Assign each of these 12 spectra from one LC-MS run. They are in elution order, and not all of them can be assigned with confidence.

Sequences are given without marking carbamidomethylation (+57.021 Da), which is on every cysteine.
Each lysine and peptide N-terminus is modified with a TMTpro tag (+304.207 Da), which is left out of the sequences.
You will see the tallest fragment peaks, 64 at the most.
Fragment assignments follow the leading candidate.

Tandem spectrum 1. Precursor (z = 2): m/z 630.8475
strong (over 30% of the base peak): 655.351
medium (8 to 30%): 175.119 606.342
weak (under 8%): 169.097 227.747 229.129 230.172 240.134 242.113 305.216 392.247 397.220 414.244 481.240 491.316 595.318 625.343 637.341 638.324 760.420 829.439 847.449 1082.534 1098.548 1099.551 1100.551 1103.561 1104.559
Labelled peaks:
- int. PA, 169.097
- y1, 175.119
- y2-NH3, 229.129
- int. PAA, 240.134
- int. PGS, 242.113
- whole tag, 305.216
- b1, 392.247
- y4-NH3, 397.220
- y4, 414.244
- int. PGSPAA, 481.240
- b2, 491.316
- b3, 606.342
- y7-H2O, 637.341
- y7-NH3, 638.324
- y7, 655.351
- b5, 760.420
- b6-H2O, 829.439
- b6, 847.449
Peptide: SVDPGSPAAR (secure)
Mods: only the fixed ones | Cleavages seen: 6 of 9 | Protein: Na(+)/H(+) exchange regulatory cofactor NHE-RF2 (NHERF2, Q15599) | Measured neutral mass: 1259.680 Da

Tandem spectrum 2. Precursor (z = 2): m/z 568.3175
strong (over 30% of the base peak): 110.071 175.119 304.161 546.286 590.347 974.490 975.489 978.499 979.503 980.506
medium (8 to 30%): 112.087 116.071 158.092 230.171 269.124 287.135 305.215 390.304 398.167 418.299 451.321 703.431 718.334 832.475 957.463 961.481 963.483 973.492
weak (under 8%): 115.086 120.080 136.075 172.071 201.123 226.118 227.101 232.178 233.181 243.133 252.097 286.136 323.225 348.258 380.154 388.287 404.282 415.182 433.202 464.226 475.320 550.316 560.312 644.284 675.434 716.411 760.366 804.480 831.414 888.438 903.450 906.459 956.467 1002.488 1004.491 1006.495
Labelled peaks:
- Imm-R-NH3, 112.087
- y1-NH3, 158.092
- y1, 175.119
- int. LE, 243.133
- y2-NH3, 287.135
- y2, 304.161
- whole tag, 305.215
- a1, 390.304
- int. GDLE, 415.182
- b1, 418.299
- y3, 433.202
- b2, 475.320
- y4, 546.286
- b3, 590.347
- y5-NH3, 644.284
- a4, 675.434
- b4, 703.431
- y6, 718.334
- a5, 804.480
- b5, 832.475
Peptide: LGDLEER (secure)
Mods: only the fixed ones | Cleavages seen: 6 of 6 | Protein: Syntaxin-binding protein 5 (STXBP5, Q5T5C0) | Measured neutral mass: 1134.620 Da

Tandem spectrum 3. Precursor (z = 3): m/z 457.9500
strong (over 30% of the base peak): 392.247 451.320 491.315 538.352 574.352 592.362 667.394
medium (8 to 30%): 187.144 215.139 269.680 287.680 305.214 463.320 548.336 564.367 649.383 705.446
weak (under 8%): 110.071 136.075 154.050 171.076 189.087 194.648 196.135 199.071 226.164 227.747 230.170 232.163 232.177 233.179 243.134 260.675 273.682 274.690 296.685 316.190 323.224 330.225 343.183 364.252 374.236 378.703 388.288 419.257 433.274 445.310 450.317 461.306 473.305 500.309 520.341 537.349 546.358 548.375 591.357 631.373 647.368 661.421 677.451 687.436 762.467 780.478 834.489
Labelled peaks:
- int. TL-CO, 187.144
- int. TL, 215.139
- y1^2, 226.164
- int. LE, 243.134
- y2-H2O^2, 260.675
- y2^2, 269.680
- whole tag, 305.214
- a1, 364.252
- b1, 392.247
- y1, 451.320
- a2, 463.320
- b2-H2O, 473.305
- b2, 491.315
- y2-H2O, 520.341
- y2, 538.352
- a3, 564.367
- b3-H2O, 574.352
- b3, 592.362
- y3-H2O, 649.383
- y3, 667.394
- a4, 677.451
- b4-H2O, 687.436
- b4, 705.446
- y4-H2O, 762.467
- y4, 780.478
- b5, 834.489
Peptide: SVTLESK (secure)
Mods: only the fixed ones | Cleavages seen: 6 of 6 | Protein: Small ribosomal subunit protein uS9m (MRPS9, P82933) | Measured neutral mass: 1370.828 Da

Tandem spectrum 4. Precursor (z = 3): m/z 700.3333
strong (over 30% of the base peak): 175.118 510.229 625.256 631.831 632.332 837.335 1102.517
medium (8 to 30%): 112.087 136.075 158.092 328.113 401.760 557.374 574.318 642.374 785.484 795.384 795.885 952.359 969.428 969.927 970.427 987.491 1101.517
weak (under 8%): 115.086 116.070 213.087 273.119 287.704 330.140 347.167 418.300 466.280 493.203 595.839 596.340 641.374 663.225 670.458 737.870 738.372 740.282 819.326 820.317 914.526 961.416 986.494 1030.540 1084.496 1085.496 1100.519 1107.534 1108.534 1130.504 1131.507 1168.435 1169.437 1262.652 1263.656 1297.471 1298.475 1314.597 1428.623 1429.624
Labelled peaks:
- Imm-R-NH3, 112.087
- Imm-Y, 136.075
- y1-NH3, 158.092
- y1, 175.118
- int. DP, 213.087
- y2-NH3, 273.119
- b2^2, 287.704
- int. DDP, 328.113
- y3-NH3, 330.140
- y3, 347.167
- b4^2, 401.760
- b1, 418.300
- b5^2, 466.280
- y4-NH3, 493.203
- y4, 510.229
- b2-NH3, 557.374
- b7^2, 574.318
- y5, 625.256
- b8^2, 631.831
- b8^2 M+1, 632.332
- int. PDDYGD, 663.225
- b3-NH3, 670.458
- b10^2, 737.870
- b10^2 M+1, 738.372
- y6, 740.282
- b4-NH3, 785.484
- b11^2, 795.384
- y7-H2O, 819.326
- y7-NH3, 820.317
- y7, 837.335
- b5-NH3, 914.526
- y8, 952.359
- y10, 1168.435
- y10 M+1, 1169.437
- b8, 1262.652
- b8 M+1, 1263.656
- y11, 1297.471
- y11 M+1, 1298.475
Peptide: IRLDETDDPDDYGDR (secure)
Mods: only the fixed ones | Cleavages seen: 11 of 14 | Protein: Calpain-1 catalytic subunit (CAPN1, P07384) | Measured neutral mass: 2097.978 Da

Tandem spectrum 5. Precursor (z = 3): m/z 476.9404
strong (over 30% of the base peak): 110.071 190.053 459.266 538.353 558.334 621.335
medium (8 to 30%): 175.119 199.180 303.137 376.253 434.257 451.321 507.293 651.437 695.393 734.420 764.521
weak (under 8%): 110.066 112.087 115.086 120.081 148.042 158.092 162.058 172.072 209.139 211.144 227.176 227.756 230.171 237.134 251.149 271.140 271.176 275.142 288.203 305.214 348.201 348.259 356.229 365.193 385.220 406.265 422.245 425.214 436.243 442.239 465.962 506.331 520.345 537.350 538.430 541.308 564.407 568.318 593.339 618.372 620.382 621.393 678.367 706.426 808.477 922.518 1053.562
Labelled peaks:
- Imm-H, 110.071
- Imm-R-NH3, 112.087
- y1-NH3, 158.092
- int. GN, 172.072
- y1, 175.119
- int. HV-CO, 209.139
- int. HV, 237.134
- int. LH, 251.149
- int. VGN, 271.140
- y2-NH3, 271.176
- y2, 288.203
- whole tag, 305.214
- y6^2, 348.201
- a1, 348.259
- int. NLH, 365.193
- b1, 376.253
- y3-NH3, 385.220
- b5^2, 436.243
- y4-NH3, 442.239
- y4, 459.266
- b2, 507.293
- y5-NH3, 541.308
- y5, 558.334
- a3, 593.339
- b3, 621.335
- y6-NH3, 678.367
- y6, 695.393
- a4, 706.426
- b4, 734.420
- y7, 808.477
- y8, 922.518
- y9, 1053.562
Peptide: AMNLHVGNLR (secure)
Mods: only the fixed ones | Cleavages seen: 8 of 9 | Protein: Tyrosine-protein phosphatase non-receptor type 23 (PTPN23, Q9H3S7) | Measured neutral mass: 1427.799 Da

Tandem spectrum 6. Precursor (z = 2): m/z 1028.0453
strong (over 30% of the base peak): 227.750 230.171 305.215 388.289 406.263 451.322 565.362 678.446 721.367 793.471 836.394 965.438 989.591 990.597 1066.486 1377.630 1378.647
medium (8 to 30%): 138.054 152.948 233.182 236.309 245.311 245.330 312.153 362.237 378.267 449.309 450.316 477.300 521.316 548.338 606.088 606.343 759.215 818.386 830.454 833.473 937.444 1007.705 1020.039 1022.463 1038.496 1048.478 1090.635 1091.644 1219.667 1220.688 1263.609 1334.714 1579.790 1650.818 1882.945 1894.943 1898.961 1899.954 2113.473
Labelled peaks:
- whole tag, 305.215
- int. PVD, 312.153
- a1, 378.267
- b1, 406.263
- a2, 449.309
- y1, 451.322
- b2, 477.300
- y2-NH3, 548.338
- y2, 565.362
- b3, 606.343
- y3, 678.446
- b4, 721.367
- y4, 793.471
- b5-H2O, 818.386
- b5, 836.394
- a6, 937.444
- b6, 965.438
- y6, 989.591
- y6 M+1, 990.597
- a7, 1038.496
- b7-H2O, 1048.478
- b7, 1066.486
- y7, 1090.635
- y9, 1334.714
- b10, 1377.630
Peptide: TAEDDETPVDLNK (secure)
Mods: only the fixed ones | Cleavages seen: 11 of 12 | Protein: Phosphatidylinositol 4-phosphate 3-kinase C2 domain-containing subunit alpha (PIK3C2A, O00443) | Measured neutral mass: 2054.076 Da

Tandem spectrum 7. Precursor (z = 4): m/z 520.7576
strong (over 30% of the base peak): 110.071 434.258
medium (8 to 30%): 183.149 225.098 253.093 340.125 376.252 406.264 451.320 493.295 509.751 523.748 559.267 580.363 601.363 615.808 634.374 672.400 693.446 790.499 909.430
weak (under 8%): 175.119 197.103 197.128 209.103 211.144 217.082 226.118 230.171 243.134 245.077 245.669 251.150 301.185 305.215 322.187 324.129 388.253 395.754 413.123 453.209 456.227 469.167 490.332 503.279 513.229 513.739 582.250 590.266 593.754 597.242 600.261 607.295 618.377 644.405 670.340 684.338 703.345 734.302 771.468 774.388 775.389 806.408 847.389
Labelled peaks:
- Imm-H, 110.071
- int. SH-CO, 197.103
- int. HA, 209.103
- int. DE-CO, 217.082
- int. SH, 225.098
- y2-H2O, 243.134
- int. DE, 245.077
- int. LH, 251.150
- int. DH, 253.093
- whole tag, 305.215
- int. HAL, 322.187
- int. DHA, 324.129
- int. SHD, 340.125
- b1, 406.264
- int. CDH, 413.123
- int. ISHD, 453.209
- int. SHDE, 469.167
- a2, 493.295
- b2-H2O, 503.279
- y4, 513.229
- b6^2, 523.748
- b7^2, 559.267
- y5-H2O, 582.250
- y5, 600.261
- b13^3, 607.295
- b8^2, 615.808
- b3, 634.374
- b9^2, 684.338
- b11-H2O^2, 775.389
- b5, 909.430
Peptide: TDLCDHALHISHDEL (secure)
Mods: only the fixed ones | Cleavages seen: 10 of 14 | Protein: Protein canopy homolog 2 (CNPY2, Q9Y2B0) | Measured neutral mass: 2079.001 Da

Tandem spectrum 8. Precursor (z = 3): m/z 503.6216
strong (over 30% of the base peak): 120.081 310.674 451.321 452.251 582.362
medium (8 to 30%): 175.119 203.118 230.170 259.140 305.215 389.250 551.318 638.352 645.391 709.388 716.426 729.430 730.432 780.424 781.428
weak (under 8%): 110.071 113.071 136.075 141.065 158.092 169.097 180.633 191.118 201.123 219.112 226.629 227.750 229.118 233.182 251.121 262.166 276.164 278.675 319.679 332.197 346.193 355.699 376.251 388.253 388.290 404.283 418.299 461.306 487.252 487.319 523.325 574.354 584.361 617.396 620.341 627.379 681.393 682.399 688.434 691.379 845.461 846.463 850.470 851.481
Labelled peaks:
- Imm-F, 120.081
- int. AF-CO, 191.118
- int. AF, 219.112
- whole tag, 305.215
- y1, 451.321
- b1, 452.251
- b2-CH4SO, 487.319
- a2, 523.325
- b2, 551.318
- b3-CH4SO, 574.354
- y2, 582.362
- b3-H2O, 620.341
- b3, 638.352
- b4-CH4SO, 645.391
- a4, 681.393
- b4-H2O, 691.379
- b4, 709.388
- b5-CH4SO, 716.426
- y3, 729.430
- b5, 780.424
Peptide: M(+15.99)VSAAFMK (secure)
Mods: oxidation on M1 | Cleavages seen: 7 of 7 | Protein: DNA replication licensing factor MCM3 (MCM3, P25205) | Measured neutral mass: 1507.843 Da

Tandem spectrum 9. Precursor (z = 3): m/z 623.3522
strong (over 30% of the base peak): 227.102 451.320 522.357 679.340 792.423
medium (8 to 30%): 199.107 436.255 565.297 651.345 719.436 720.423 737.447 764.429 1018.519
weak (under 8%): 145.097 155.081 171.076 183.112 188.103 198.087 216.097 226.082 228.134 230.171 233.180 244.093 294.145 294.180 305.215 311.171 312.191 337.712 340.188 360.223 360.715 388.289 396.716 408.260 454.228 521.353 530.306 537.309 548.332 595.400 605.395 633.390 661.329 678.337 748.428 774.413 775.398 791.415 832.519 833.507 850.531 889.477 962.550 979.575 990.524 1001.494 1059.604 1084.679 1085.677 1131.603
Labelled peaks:
- int. NT-CO, 188.103
- int. NT-H2O, 198.087
- int. PE-CO, 199.107
- int. NT, 216.097
- int. EN-H2O, 226.082
- int. PE, 227.102
- int. NL, 228.134
- int. EN, 244.093
- whole tag, 305.215
- int. LPE, 340.188
- y4-H2O^2, 360.223
- y4-NH3^2, 360.715
- a1, 408.260
- b1, 436.255
- y1, 451.320
- int. ENLP, 454.228
- y2, 522.357
- y7-NH3^2, 530.306
- b2, 565.297
- y3-H2O, 605.395
- a3, 651.345
- b3-H2O, 661.329
- b3, 679.340
- y4-H2O, 719.436
- y4-NH3, 720.423
- y4, 737.447
- a4, 764.429
- b4-H2O, 774.413
- b4-NH3, 775.398
- b4, 792.423
- y5-H2O, 832.519
- y5-NH3, 833.507
- y5, 850.531
- b5, 889.477
- y6-NH3, 962.550
- y6, 979.575
- a6, 990.524
- b6-NH3, 1001.494
- b6, 1018.519
- y7-NH3, 1059.604
- b7, 1131.603
Peptide: MENLPEINTAK (secure)
Mods: only the fixed ones | Cleavages seen: 9 of 10 | Protein: Disks large-associated protein 5 (DLGAP5, Q15398) | Measured neutral mass: 1867.035 Da

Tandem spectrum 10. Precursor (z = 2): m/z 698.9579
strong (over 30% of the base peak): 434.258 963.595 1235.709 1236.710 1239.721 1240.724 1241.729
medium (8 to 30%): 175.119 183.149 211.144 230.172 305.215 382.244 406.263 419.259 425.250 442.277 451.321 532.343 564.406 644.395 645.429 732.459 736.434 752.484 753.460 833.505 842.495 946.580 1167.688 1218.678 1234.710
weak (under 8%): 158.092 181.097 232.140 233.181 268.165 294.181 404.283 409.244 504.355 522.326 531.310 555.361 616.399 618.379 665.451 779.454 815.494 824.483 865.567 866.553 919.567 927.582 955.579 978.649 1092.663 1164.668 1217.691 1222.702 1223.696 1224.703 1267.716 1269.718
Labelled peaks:
- whole tag, 305.215
- b1, 419.259
- y1, 451.321
- a2, 504.355
- b2, 532.343
- y2, 564.406
- b3, 645.429
- y3, 665.451
- b4, 732.459
- y4, 752.484
- b5-H2O, 815.494
- b5, 833.505
- y5, 865.567
- b6, 946.580
- y6, 978.649
Peptide: NLISTLK (uncertain); or NIISTLK (outside chance); or NLLSTLK (outside chance)
The I/L forms fit the peaks equally well.
Measured neutral mass: 1395.901 Da

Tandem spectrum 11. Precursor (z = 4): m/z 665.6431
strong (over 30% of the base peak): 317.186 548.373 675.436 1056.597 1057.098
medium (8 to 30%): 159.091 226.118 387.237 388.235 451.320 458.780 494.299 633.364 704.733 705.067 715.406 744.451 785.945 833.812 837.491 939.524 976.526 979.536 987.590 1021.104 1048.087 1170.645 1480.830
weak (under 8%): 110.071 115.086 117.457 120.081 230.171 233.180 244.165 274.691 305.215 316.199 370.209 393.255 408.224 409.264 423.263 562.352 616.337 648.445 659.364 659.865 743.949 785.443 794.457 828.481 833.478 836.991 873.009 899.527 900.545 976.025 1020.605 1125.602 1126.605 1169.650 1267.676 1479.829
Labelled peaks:
- Imm-W, 159.091
- y2^2, 274.691
- whole tag, 305.215
- b3^2, 317.186
- b5^2, 423.263
- y1, 451.320
- b6^2, 458.780
- b7^2, 494.299
- y2, 548.373
- b3-NH3, 616.337
- b3, 633.364
- b10^2, 659.364
- b10^2 M+1, 659.865
- b17^3, 704.733
- b17^3 M+1, 705.067
- b4-NH3, 715.406
- y11^2, 743.949
- y11^2 M+1, 744.451
- b12-NH3^2, 785.443
- b12-NH3^2 M+1, 785.945
- b13-H2O^2, 833.478
- y12^2, 836.991
- y12^2 M+1, 837.491
- b6-NH3, 899.527
- b7, 987.590
- b17-NH3^2, 1048.087
- b17^2, 1056.597
- b17^2 M+1, 1057.098
Peptide: RGDVLAAWSGIRPLVTDPK (probable)
Mods: only the fixed ones | Cleavages seen: 8 of 18 | Protein: Glycerol-3-phosphate dehydrogenase, mitochondrial (GPD2, P43304) | Measured neutral mass: 2658.543 Da

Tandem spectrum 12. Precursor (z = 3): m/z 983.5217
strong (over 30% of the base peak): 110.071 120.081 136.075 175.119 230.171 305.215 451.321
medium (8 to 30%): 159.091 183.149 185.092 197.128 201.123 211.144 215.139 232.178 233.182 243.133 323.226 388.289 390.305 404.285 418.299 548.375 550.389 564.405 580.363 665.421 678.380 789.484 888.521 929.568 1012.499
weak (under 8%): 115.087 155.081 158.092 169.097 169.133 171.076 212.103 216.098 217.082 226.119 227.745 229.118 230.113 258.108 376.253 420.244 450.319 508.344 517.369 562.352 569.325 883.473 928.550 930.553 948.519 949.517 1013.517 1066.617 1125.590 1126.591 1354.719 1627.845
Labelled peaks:
- Imm-Y, 136.075
- Imm-W, 159.091
- whole tag, 305.215
- y1, 451.321
- y2, 550.389
- b2, 569.325
- y3, 665.421
- b4, 883.473
- b5, 1012.499
- b6, 1125.590
- b6 M+1, 1126.591
Peptide: TYWQELIDLNTGESTDIDVK (probable)
Mods: only the fixed ones | Cleavages seen: 7 of 19 | Protein: [Pyruvate dehydrogenase [acetyl-transferring]]-phosphatase 1, mitochondrial (PDP1, Q9P0J1) | Measured neutral mass: 2947.543 Da

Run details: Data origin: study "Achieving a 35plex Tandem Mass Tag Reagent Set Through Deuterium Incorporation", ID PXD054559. The sample originates from Homo sapiens. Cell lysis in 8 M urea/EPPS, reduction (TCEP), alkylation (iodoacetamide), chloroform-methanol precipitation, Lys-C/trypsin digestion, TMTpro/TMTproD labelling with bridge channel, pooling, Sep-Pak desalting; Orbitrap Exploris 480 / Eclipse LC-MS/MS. Sample conditions: material: cells. The protein sample was treated with trypsin for digestion. The spectra were recorded with HCD fragmentation.